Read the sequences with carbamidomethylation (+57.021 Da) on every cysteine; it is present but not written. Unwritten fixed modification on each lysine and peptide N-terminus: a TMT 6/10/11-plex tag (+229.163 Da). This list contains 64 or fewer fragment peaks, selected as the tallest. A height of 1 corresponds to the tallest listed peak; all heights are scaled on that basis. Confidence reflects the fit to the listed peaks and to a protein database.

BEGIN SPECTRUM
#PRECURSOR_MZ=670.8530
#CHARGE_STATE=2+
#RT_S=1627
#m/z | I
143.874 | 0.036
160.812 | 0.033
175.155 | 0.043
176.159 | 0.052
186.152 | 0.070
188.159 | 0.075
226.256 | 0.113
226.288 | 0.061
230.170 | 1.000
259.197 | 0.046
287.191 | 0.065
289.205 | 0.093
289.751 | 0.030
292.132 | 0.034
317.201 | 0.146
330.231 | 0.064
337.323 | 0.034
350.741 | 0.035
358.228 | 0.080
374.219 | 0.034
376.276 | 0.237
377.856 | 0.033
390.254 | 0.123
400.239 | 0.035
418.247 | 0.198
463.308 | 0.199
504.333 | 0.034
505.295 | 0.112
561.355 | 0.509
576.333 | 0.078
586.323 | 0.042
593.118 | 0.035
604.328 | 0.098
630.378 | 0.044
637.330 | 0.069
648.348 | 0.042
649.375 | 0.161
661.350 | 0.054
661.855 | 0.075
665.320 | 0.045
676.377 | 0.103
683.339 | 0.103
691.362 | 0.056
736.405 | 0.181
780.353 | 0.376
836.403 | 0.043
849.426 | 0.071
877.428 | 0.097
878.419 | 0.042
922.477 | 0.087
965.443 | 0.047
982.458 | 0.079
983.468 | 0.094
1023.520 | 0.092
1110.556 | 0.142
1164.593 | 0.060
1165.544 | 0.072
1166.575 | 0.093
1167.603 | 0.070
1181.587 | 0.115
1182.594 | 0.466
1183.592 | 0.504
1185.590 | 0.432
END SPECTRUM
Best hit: GAFCN(deam)GQK
Probability correct: 99%
Mods: deamidation on N5; Monoisotopic mass: 1339.6960 Da; Precursor mass error: -3.4 ppm; Matched intensity: 38%; Precursor neutral mass: 1339.691 Da; Residues the ladder does not order: none
Peak assignments: 230.170 is whole tag | 259.197 is a1 | 287.191 is b1 | 330.231 is a2 | 358.228 is b2 | 376.276 is y1 | 504.333 is y2 | 505.295 is b3 | 561.355 is y3 | 637.330 is a4 | 661.855 is precursor-H2O++ | 665.320 is b4 | 676.377 is y4 | 780.353 is b5 | 836.403 is y5 | 965.443 is b7 | 983.468 is y6

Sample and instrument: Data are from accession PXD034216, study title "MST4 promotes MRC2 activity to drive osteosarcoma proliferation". Derived from Homo sapiens. The sample: strain: SaOS-2; material: osteosarcoma cells; tmt mix: MST4 overexpression and empty vector control, three replicates each. The proteins underwent trypsin digestion. How were the spectra acquired? On Orbitrap Fusion, using HCD.